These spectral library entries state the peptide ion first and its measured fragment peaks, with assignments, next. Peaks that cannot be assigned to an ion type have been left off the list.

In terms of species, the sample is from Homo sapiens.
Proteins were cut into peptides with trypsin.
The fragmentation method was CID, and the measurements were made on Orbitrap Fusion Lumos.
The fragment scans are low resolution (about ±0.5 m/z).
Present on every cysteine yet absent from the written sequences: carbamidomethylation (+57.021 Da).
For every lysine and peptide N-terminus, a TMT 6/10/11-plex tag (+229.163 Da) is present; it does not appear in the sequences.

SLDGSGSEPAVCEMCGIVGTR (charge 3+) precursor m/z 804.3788
333.2 : 27 "y3"
414.3 : 6 "y4-H2O"
432.3 : 33 "y4"
433.3 : 6 "y4 13C"
565.7 : 11 "b10(2+)"
592.0 : 12 "y10(2+)"
602.4 : 22 "y6 or b4"
615.6 : 38 "b11(2+)"
689.4 : 6 "b5"
695.7 : 9 "b12(2+)"
725.7 : 51 "y13(2+)"
744.3 : 5 "y7-H2O"
746.5 : 6 "b6"
760.1 : 18 "b13(2+)"
762.4 : 14 "y7"
763.5 : 9 "y7 13C"
825.7 : 12 "b14(2+)"
893.6 : 5 "y8"
934.4 : 19 "y18(2+) or b16(2+)"
962.5 : 54 "b8"
963.6 : 33 "b8 13C"
990.9 : 100 "b17(2+)"
1022.6 : 8 "y9"
1039.9 : 13 "b18(2+)"
1130.6 : 9 "b10"
1182.6 : 17 "y10"
1229.7 : 18 "b11"
1389.7 : 5 "b12"
1449.8 : 5 "y13"
Est. probability: 0.99

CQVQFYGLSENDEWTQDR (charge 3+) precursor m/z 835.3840
290.2 : 12 "y2"
418.2 : 18 "y3"
447.0 : 22 "b5(2+)"
518.4 : 6 "b2"
519.3 : 80 "y4"
520.3 : 18 "y4 13C"
528.6 : 19 "b6(2+)"
557.0 : 100 "b7(2+)"
613.6 : 49 "b8(2+)"
617.4 : 18 "b3"
640.5 : 14 "y10(2+)"
657.1 : 27 "b9(2+)"
697.1 : 9 "y11(2+)"
705.4 : 46 "y5"
706.4 : 24 "y5 13C"
725.6 : 18 "y12(2+)"
745.4 : 44 "b4"
746.5 : 20 "b4 13C"
807.3 : 8 "y13(2+)"
816.4 : 8 "y6-H2O"
880.8 : 7 "y14(2+)"
892.5 : 47 "b5"
893.6 : 24 "b5 13C"
900.8 : 35 "b13(2+)"
949.5 : 20 "y7"
950.5 : 12 "y7 13C"
993.9 : 56 "y16(2+) or b14(2+)"
1044.5 : 28 "b15(2+)"
1055.6 : 46 "b6"
1057.9 : 9 "y17(2+)"
1063.6 : 30 "y8"
1112.7 : 28 "b7"
1113.6 : 23 "b7 13C"
1192.6 : 12 "y9"
1225.7 : 47 "b8"
1261.6 : 7 "y10-H2O"
1262.5 : 10 "y10-NH3"
1279.6 : 21 "y10"
1280.7 : 16 "y10 13C"
1312.7 : 6 "b9"
Est. probability: 0.99

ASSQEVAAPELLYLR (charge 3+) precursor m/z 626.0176
288.3 : 8 "y2"
416.3 : 30 "b6(2+)"
451.7 : 100 "b7(2+)"
487.4 : 74 "b8(2+)"
523.5 : 4 "y9(2+)"
564.5 : 7 "y4"
573.0 : 5 "y10(2+)"
603.4 : 3 "b4"
657.0 : 10 "b11(2+)"
713.5 : 25 "b12(2+)"
732.5 : 18 "b5"
795.0 : 30 "b13(2+)"
831.5 : 5 "b6"
851.5 : 11 "b14(2+)"
902.5 : 6 "b7"
903.6 : 71 "y7"
904.6 : 9 "y7 13C"
973.6 : 21 "b8"
1045.7 : 12 "y9"
Est. probability: 0.99

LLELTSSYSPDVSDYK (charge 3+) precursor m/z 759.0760
376.3 : 35 "y1"
400.4 : 10 "b5(2+)"
478.3 : 10 "y6(2+)"
526.9 : 84 "y7(2+)"
539.4 : 38 "y2"
560.0 : 65 "b8-H2O(2+)"
568.9 : 12 "b8(2+)"
570.4 : 53 "y8(2+)"
585.4 : 6 "b3"
603.4 : 7 "b9-H2O(2+)"
612.5 : 86 "b9(2+)"
643.0 : 8 "y9-H2O(2+)"
652.0 : 14 "y9(2+) or b10-H2O(2+)"
654.5 : 32 "y3"
695.5 : 5 "y10(2+)"
698.6 : 16 "b4"
709.5 : 12 "b11-H2O(2+)"
718.5 : 6 "b11(2+)"
723.5 : 6 "y4-H2O"
738.9 : 5 "y11(2+)"
741.5 : 100 "y4"
742.6 : 8 "y4 13C"
768.1 : 21 "b12(2+)"
799.6 : 14 "b5"
802.5 : 7 "b13-H2O(2+)"
811.5 : 17 "b13(2+)"
840.6 : 9 "y5"
886.6 : 12 "b6"
941.5 : 10 "b15-H2O(2+)"
950.7 : 35 "b15(2+)"
955.6 : 33 "y6"
973.6 : 17 "b7"
1034.7 : 5 "y7-H2O"
1052.6 : 79 "y7"
1053.6 : 11 "y7 13C"
1118.7 : 12 "b8-H2O"
1136.8 : 47 "b8"
1138.0 : 9 "b8 13C"
1139.7 : 29 "y8"
1140.6 : 5 "y8 13C"
1205.8 : 5 "b9-H2O"
1223.8 : 70 "b9"
1224.7 : 10 "b9 13C"
Est. probability: 0.99

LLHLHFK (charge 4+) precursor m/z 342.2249
110.1 : 17 "imm. H"
120.1 : 38 "imm. F"
262.3 : 43 "y2(2+)"
282.0 : 16 "b5(3+)"
297.3 : 20 "b3(2+)"
304.3 : 27 "y5(3+)"
315.4 : 13 "a1"
330.8 : 38 "y3(2+) or b6(3+)"
353.9 : 3 "b4(2+)"
376.4 : 68 "y1"
377.4 : 6 "y1 13C"
387.3 : 27 "y4(2+)"
422.4 : 100 "b5(2+)"
456.1 : 67 "y5(2+)"
523.4 : 22 "y2"
524.4 : 3 "y2 13C"
593.5 : 6 "b3"
660.5 : 5 "y3"
706.5 : 23 "b4"
707.5 : 5 "b4 13C"
Est. probability: 0.99

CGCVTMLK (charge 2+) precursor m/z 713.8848
362.3 : 22 "a1"
376.3 : 81 "y1"
390.3 : 42 "b1"
447.3 : 14 "b2"
489.5 : 62 "y2"
579.3 : 18 "a3"
607.4 : 59 "b3"
620.5 : 48 "y3"
678.4 : 32 "a4"
705.1 : 65 "prec-H2O(2+)"
706.4 : 33 "b4"
721.6 : 64 "y4"
789.5 : 11 "b5-H2O"
807.5 : 41 "b5"
820.6 : 43 "y5"
920.5 : 11 "b6-H2O"
938.6 : 67 "b6"
980.6 : 23 "y6"
1023.6 : 7 "a7"
1037.7 : 100 "y7"
1051.6 : 88 "b7"
Est. probability: 0.99